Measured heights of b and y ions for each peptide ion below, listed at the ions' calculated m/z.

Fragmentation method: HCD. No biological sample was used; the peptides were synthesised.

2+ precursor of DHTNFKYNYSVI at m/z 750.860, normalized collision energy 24
```text
m/z 132.102 intensiteit 4 <y1>
m/z 231.170 intensiteit 17 <y2>
m/z 253.093 intensiteit 42 <b2>
m/z 318.202 intensiteit 4 <y3>
m/z 354.141 intensiteit 11 <b3>
m/z 468.184 intensiteit 7 <b4>
m/z 481.266 intensiteit 3 <y4>
m/z 592.262 intensiteit 12 <b9^2>
m/z 615.252 intensiteit 19 <b5>
m/z 635.778 intensiteit 44 <b10^2>
m/z 685.312 intensiteit 100 <b11^2>
m/z 693.346 intensiteit 11 <y11^2>
m/z 743.347 intensiteit 6 <b6>
m/z 758.372 intensiteit 3 <y6>
m/z 886.467 intensiteit 7 <y7>
m/z 906.410 intensiteit 6 <b7>
m/z 1020.453 intensiteit 9 <b8>
m/z 1033.535 intensiteit 5 <y8>
m/z 1147.578 intensiteit 10 <y9>
m/z 1183.517 intensiteit 14 <b9>
m/z 1248.626 intensiteit 24 <y10>
m/z 1270.549 intensiteit 15 <b10>
m/z 1369.617 intensiteit 4 <b11>
```

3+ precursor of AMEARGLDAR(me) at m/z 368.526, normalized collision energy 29
```text
m/z 189.135 intensiteit 14 <y1>
m/z 203.085 intensiteit 5 <b2>
m/z 260.172 intensiteit 100 <y2>
m/z 351.206 intensiteit 2 <y6^2>
m/z 375.199 intensiteit 6 <y3>
m/z 386.725 intensiteit 32 <y7^2>
m/z 451.246 intensiteit 66 <y8^2>
m/z 516.766 intensiteit 32 <y9^2>
m/z 545.304 intensiteit 13 <y5>
```

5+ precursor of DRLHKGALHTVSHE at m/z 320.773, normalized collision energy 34
```text
m/z 148.060 intensiteit 43 <y1>
m/z 260.149 intensiteit 3 <b7^3>
m/z 261.643 intensiteit 22 <b4^2>
m/z 272.135 intensiteit 74 <b2>
m/z 285.119 intensiteit 82 <y2>
m/z 325.690 intensiteit 20 <b5^2>
m/z 343.530 intensiteit 14 <b9^3>
m/z 354.201 intensiteit 20 <b6^2>
m/z 355.167 intensiteit 9 <y6^2>
m/z 372.151 intensiteit 100 <y3>
m/z 377.212 intensiteit 4 <b10^3>
m/z 385.219 intensiteit 24 <b3>
m/z 389.720 intensiteit 22 <b7^2>
m/z 446.262 intensiteit 12 <b8^2>
m/z 471.220 intensiteit 22 <y4>
m/z 475.738 intensiteit 4 <y9^2>
m/z 514.791 intensiteit 13 <b9^2>
m/z 522.278 intensiteit 51 <b4>
m/z 572.267 intensiteit 13 <y5>
m/z 778.432 intensiteit 3 <b7>
```

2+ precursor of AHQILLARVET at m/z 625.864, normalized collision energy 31
```text
m/z 209.103 intensiteit 100 <b2>
m/z 337.162 intensiteit 47 <b3>
m/z 450.246 intensiteit 11 <b4>
m/z 452.280 intensiteit 6 <b8^2>
m/z 504.278 intensiteit 6 <y4>
m/z 563.330 intensiteit 8 <b5>
m/z 566.335 intensiteit 10 <b10^2>
m/z 575.315 intensiteit 13 <y5>
m/z 590.346 intensiteit 21 <y10^2>
m/z 688.399 intensiteit 20 <y6>
m/z 801.483 intensiteit 36 <y7>
m/z 914.567 intensiteit 43 <y8>
m/z 1042.625 intensiteit 76 <y9>
```

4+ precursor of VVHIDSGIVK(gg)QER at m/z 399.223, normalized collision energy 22
```text
m/z 175.119 intensiteit 23 <y1>
m/z 199.144 intensiteit 5 <b2>
m/z 216.614 intensiteit 4 <y3^2>
m/z 258.480 intensiteit 3 <y5^3>
m/z 282.661 intensiteit 19 <b5^2>
m/z 296.175 intensiteit 3 <y6^3>
m/z 304.162 intensiteit 31 <y2>
m/z 326.177 intensiteit 8 <b6^2>
m/z 336.203 intensiteit 26 <b3>
m/z 337.683 intensiteit 43 <y4^2>
m/z 344.193 intensiteit 4 <y8^3>
m/z 354.687 intensiteit 8 <b7^2>
m/z 387.217 intensiteit 100 <y5^2>
m/z 388.224 intensiteit 15 <b10^3>
m/z 411.229 intensiteit 5 <b8^2>
m/z 420.230 intensiteit 3 <y10^3>
m/z 432.220 intensiteit 86 <y3>
m/z 443.759 intensiteit 14 <y6^2>
m/z 449.287 intensiteit 5 <b4>
m/z 465.916 intensiteit 32 <y11^3>
m/z 472.270 intensiteit 12 <y7^2>
m/z 498.939 intensiteit 77 <y12^3>
m/z 515.786 intensiteit 16 <y8^2>
m/z 564.314 intensiteit 16 <b5>
m/z 629.841 intensiteit 13 <y10^2>
m/z 651.346 intensiteit 9 <b6>
m/z 674.358 intensiteit 51 <y4>
m/z 698.371 intensiteit 7 <y11^2>
m/z 708.367 intensiteit 77 <b7>
m/z 773.426 intensiteit 18 <y5>
m/z 821.452 intensiteit 40 <b8>
```

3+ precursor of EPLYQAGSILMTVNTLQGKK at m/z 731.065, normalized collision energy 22
```text
m/z 616.855 intensiteit 3 <y11^2>
m/z 702.346 intensiteit 8 <b6>
m/z 716.913 intensiteit 3 <y13^2>
m/z 745.424 intensiteit 51 <y14^2>
m/z 780.943 intensiteit 100 <y15^2>
m/z 844.972 intensiteit 74 <y16^2>
m/z 926.503 intensiteit 23 <y17^2>
m/z 983.046 intensiteit 10 <y18^2>
```

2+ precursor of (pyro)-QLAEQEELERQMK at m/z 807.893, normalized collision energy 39
```text
m/z 147.113 intensiteit 46 <y1>
m/z 225.123 intensiteit 30 <b2>
m/z 278.153 intensiteit 28 <y2>
m/z 296.160 intensiteit 83 <b3>
m/z 402.723 intensiteit 5 <y6^2>
m/z 406.212 intensiteit 17 <y3>
m/z 425.203 intensiteit 49 <b4>
m/z 467.245 intensiteit 4 <y7^2>
m/z 531.766 intensiteit 4 <y8^2>
m/z 553.262 intensiteit 15 <b5>
m/z 562.313 intensiteit 82 <y4>
m/z 595.795 intensiteit 4 <y9^2>
m/z 660.317 intensiteit 5 <y10^2>
m/z 682.304 intensiteit 20 <b6>
m/z 691.356 intensiteit 54 <y5>
m/z 804.440 intensiteit 85 <y6>
m/z 811.347 intensiteit 5 <b7>
m/z 933.482 intensiteit 82 <y7>
m/z 1062.525 intensiteit 100 <y8>
m/z 1190.583 intensiteit 54 <y9>
m/z 1209.575 intensiteit 14 <b10>
m/z 1319.626 intensiteit 13 <y10>
m/z 1337.633 intensiteit 8 <b11>
m/z 1390.663 intensiteit 4 <y11>
```

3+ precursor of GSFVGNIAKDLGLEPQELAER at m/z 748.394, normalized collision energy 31
```text
m/z 175.119 intensiteit 7 <y1>
m/z 292.129 intensiteit 7 <b3>
m/z 304.162 intensiteit 3 <y2>
m/z 373.196 intensiteit 2 <y6^2>
m/z 375.199 intensiteit 8 <y3>
m/z 391.198 intensiteit 3 <b4>
m/z 421.722 intensiteit 48 <y7^2>
m/z 488.283 intensiteit 10 <y4>
m/z 562.262 intensiteit 1 <b6>
m/z 580.309 intensiteit 1 <b12^2>
m/z 617.325 intensiteit 15 <y5>
m/z 675.346 intensiteit 4 <b7>
m/z 701.372 intensiteit 1 <b14^2>
m/z 745.384 intensiteit 10 <y6>
m/z 746.383 intensiteit 5 <b8>
m/z 749.399 intensiteit 11 <y13^2>
m/z 749.899 intensiteit 1 <b15^2>
m/z 784.918 intensiteit 4 <y14^2>
m/z 841.460 intensiteit 2 <y15^2>
m/z 842.437 intensiteit 100 <y7>
m/z 898.481 intensiteit 2 <y16^2>
m/z 926.992 intensiteit 9 <y17^2>
m/z 971.479 intensiteit 17 <y8>
m/z 976.526 intensiteit 4 <y18^2>
m/z 989.505 intensiteit 6 <b10>
m/z 1084.563 intensiteit 4 <y9>
m/z 1102.589 intensiteit 4 <b11>
m/z 1141.585 intensiteit 11 <y10>
m/z 1159.611 intensiteit 12 <b12>
m/z 1254.669 intensiteit 3 <y11>
m/z 1272.695 intensiteit 3 <b13>
m/z 1369.696 intensiteit 4 <y12>
m/z 1401.737 intensiteit 5 <b14>
```

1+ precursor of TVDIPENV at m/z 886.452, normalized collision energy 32
```text
m/z 201.123 intensiteit 21 <b2>
m/z 232.129 intensiteit 26 <y2>
m/z 316.150 intensiteit 62 <b3>
m/z 361.172 intensiteit 5 <y3>
m/z 429.234 intensiteit 4 <b4>
m/z 458.225 intensiteit 100 <y4>
m/z 571.309 intensiteit 4 <y5>
```

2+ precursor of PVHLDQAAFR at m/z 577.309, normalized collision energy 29
```text
m/z 175.119 intensiteit 2 <y1>
m/z 197.128 intensiteit 5 <b2>
m/z 334.187 intensiteit 10 <b3>
m/z 447.271 intensiteit 2 <b4>
m/z 464.262 intensiteit 2 <y4>
m/z 479.249 intensiteit 100 <y8^2>
m/z 528.783 intensiteit 11 <y9^2>
m/z 562.298 intensiteit 2 <b5>
m/z 592.320 intensiteit 10 <y5>
m/z 707.347 intensiteit 24 <y6>
m/z 820.431 intensiteit 29 <y7>
m/z 957.490 intensiteit 18 <y8>
m/z 1056.558 intensiteit 1 <y9>
```

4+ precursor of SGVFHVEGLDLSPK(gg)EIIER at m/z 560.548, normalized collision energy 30
```text
m/z 145.061 intensiteit 8 <b2>
m/z 175.119 intensiteit 5 <y1>
m/z 244.129 intensiteit 3 <b3>
m/z 304.162 intensiteit 6 <y2>
m/z 417.246 intensiteit 12 <y3>
m/z 451.259 intensiteit 2 <y6^2>
m/z 463.740 intensiteit 1 <b9^2>
m/z 499.785 intensiteit 100 <y7^2>
m/z 521.254 intensiteit 7 <b10^2>
m/z 528.257 intensiteit 4 <b5>
m/z 530.330 intensiteit 11 <y4>
m/z 543.301 intensiteit 20 <y8^2>
m/z 577.796 intensiteit 2 <b11^2>
m/z 599.843 intensiteit 3 <y9^2>
m/z 616.999 intensiteit 1 <y15^3>
m/z 621.312 intensiteit 2 <b12^2>
m/z 627.325 intensiteit 3 <b6>
m/z 657.357 intensiteit 2 <y10^2>
m/z 659.372 intensiteit 17 <y5>
m/z 666.021 intensiteit 3 <y16^3>
m/z 699.044 intensiteit 3 <y17^3>
m/z 718.051 intensiteit 4 <y18^3>
m/z 742.409 intensiteit 1 <y12^2>
m/z 756.367 intensiteit 3 <b7>
m/z 806.931 intensiteit 1 <y13^2>
m/z 813.389 intensiteit 8 <b8>
m/z 856.465 intensiteit 2 <y14^2>
m/z 901.510 intensiteit 4 <y6>
m/z 926.473 intensiteit 3 <b9>
m/z 998.563 intensiteit 17 <y7>
m/z 1041.500 intensiteit 11 <b10>
m/z 1085.595 intensiteit 4 <y8>
m/z 1154.584 intensiteit 3 <b11>
m/z 1241.616 intensiteit 1 <b12>
```